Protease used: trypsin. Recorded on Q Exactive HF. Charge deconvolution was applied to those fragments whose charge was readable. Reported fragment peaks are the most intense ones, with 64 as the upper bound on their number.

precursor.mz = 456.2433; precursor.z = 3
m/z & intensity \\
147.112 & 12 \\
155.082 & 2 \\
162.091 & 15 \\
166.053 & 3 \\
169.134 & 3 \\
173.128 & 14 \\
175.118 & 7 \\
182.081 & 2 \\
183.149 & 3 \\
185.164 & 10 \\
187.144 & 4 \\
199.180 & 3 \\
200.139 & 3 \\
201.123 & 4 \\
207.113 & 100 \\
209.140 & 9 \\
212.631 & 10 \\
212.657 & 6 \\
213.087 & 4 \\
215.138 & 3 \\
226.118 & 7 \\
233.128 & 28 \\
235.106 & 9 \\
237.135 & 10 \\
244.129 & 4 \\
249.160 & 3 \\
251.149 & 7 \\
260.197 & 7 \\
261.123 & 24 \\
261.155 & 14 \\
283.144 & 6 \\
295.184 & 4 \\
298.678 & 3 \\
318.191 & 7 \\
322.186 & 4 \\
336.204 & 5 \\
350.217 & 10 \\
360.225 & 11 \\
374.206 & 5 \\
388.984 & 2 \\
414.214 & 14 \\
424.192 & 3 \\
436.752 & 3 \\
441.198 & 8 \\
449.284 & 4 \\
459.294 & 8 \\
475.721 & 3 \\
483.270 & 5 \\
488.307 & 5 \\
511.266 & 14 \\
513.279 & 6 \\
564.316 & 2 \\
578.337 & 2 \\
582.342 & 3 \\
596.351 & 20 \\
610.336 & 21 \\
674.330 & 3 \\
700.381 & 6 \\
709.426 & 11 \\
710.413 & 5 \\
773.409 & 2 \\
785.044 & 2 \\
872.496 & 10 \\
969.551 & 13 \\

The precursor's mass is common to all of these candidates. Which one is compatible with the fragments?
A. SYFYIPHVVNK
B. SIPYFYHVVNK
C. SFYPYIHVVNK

Final answer: C, SFYPYIHVVNK. How many b and y ions does each candidate match? 8 for A, 7 for B and 11 for C.

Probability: 0.99
Peaks accounted for:
m/z 147.112: y1
m/z 207.113: a2
m/z 235.106: b2
m/z 244.129: y2-NH3
m/z 261.155: y2
m/z 298.678: y5++
m/z 336.204: HVV internal
m/z 350.217: IHV internal
m/z 360.225: y3
m/z 374.206: PYI internal
m/z 414.214: YIH internal
m/z 436.752: y7++
m/z 449.284: IHVV internal
m/z 459.294: y4
m/z 511.266: PYIH internal
m/z 513.279: YIHV internal
m/z 596.351: y5
m/z 610.336: PYIHV internal
m/z 709.426: y6
m/z 872.496: y7
m/z 969.551: y8